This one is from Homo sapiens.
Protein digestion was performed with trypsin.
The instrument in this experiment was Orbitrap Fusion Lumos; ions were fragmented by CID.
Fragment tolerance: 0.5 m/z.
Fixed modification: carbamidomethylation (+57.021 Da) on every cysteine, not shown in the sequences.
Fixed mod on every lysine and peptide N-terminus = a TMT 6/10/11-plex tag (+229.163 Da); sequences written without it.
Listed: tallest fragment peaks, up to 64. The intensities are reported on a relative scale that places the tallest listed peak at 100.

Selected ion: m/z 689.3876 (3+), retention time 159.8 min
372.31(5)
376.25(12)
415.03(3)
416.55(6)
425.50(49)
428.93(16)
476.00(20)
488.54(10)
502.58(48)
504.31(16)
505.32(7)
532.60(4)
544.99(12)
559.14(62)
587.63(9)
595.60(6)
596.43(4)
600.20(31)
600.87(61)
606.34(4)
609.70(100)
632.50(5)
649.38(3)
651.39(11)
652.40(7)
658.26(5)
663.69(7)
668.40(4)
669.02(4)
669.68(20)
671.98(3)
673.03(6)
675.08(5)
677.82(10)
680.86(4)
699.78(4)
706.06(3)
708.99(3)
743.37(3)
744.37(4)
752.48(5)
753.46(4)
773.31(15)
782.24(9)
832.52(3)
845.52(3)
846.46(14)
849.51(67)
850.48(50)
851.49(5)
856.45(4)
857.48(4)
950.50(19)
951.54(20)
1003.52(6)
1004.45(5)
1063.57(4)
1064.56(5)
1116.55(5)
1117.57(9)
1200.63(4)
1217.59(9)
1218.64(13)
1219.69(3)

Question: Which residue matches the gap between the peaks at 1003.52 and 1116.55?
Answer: Delta = 113.03; match: leucine or isoleucine (L/I) (residue mass 113.08).

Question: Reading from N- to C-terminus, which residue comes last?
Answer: Lysine, K.

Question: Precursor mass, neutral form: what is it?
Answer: It comes to 2065.141 Da, via (m/z − 1.00728) × 3.

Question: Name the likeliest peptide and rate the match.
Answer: DHGGFLFITPTFQK
Confidence: 0.99

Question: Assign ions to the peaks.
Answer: 372.31 (b5(2+)), 376.25 (y1), 425.50 (y5(2+)), 428.93 (b6(2+)), 476.00 (y6(2+)), 502.58 (b7(2+)), 504.31 (y2), 559.14 (b8(2+)), 609.70 (b9(2+)), 651.39 (y3), 743.37 (b5), 752.48 (y4), 782.24 (b12(2+)), 849.51 (y5), 856.45 (b6), 950.50 (y6), 1003.52 (b7), 1063.57 (y7), 1116.55 (b8), 1217.59 (b9)

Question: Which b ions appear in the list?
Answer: b5, b6, b7, b8, b9 and b12.

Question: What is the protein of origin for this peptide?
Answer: Zinc finger FYVE domain-containing protein 16 (ZFYVE16, Q7Z3T8), residues 1148 to 1161.

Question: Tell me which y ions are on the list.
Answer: y1, y2, y3, y4, y5, y6 and y7.